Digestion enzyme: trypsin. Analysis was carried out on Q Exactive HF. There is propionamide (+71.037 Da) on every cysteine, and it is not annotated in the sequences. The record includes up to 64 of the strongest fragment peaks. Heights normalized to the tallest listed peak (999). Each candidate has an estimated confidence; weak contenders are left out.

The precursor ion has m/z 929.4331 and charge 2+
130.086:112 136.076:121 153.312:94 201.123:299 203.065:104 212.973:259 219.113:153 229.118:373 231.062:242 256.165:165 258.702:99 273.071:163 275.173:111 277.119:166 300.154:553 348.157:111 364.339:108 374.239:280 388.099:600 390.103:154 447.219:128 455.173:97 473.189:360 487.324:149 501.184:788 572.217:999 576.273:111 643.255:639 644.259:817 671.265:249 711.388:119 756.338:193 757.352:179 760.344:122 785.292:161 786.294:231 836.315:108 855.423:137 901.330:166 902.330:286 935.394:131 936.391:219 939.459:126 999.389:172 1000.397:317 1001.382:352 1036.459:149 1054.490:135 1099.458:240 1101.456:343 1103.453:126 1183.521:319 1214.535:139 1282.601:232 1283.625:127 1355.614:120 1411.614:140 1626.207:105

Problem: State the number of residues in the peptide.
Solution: 15 residues long.

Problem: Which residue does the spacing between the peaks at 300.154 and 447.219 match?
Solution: The difference is 147.065, which corresponds to phenylalanine (F), residue mass 147.068.

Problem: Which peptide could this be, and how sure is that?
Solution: DIAFEVEDCDYIVQK
Confidence in the match: secure, 99%

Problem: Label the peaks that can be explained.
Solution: {"300.154": "b3", "229.118": "b2", "473.189": "int. EVED", "1183.521": "y9", "201.123": "a2", "374.239": "y3", "1282.601": "y10", "487.324": "y4", "1036.459": "y8-H2O", "1411.614": "y11", "1054.490": "y8", "447.219": "b4", "939.459": "y7", "136.076": "imm Y", "130.086": "y1-NH3", "348.157": "int. AFE", "275.173": "y2", "576.273": "b5"}